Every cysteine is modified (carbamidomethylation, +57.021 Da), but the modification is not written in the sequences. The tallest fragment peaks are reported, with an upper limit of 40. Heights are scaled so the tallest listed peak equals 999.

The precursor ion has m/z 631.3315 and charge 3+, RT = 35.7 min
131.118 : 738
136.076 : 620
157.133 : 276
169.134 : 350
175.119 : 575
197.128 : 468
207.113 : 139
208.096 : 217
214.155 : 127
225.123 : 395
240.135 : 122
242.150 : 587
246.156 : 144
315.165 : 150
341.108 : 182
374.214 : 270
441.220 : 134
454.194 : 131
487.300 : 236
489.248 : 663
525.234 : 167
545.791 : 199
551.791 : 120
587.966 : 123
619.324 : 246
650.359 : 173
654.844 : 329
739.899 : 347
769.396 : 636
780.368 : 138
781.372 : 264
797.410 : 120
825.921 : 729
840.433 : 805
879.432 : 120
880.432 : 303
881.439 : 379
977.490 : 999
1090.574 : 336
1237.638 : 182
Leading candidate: LQGDGLAFIHAGGTLHER, probability 0.99
PTMs: none
Theoretical neutral mass: 1890.9700 Da
Error: +1.4 ppm
Explained intensity: 60%
Source protein: TIGR00266 family protein (MXAN_0412, Q1DF90)
Species: Myxococcus xanthus
Observed mass: 1890.973 Da
Labelled peaks: y1 (175.12) | a2 (214.16) | b2-17 (225.12) | b2 (242.15) | y3 (441.22) | b5-17 (454.19) | y9^2 (489.25) | y10^2 (545.79) | b13^2 (619.32) | y12^2 (654.84) | y14^2 (739.90) | y7 (769.40) | y15^2 (797.41) | y16^2 (825.92) | y8 (840.43) | y17-17^2 (881.44) | y9 (977.49) | y10 (1090.57) | b13 (1237.64)

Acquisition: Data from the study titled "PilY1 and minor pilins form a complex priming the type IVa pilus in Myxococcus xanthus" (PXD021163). The analysed material came from Myxococcus xanthus DK 1622. Experimental condition: strain: DK1622 derivative. Cleaved with trypsin. Measured on Q Exactive.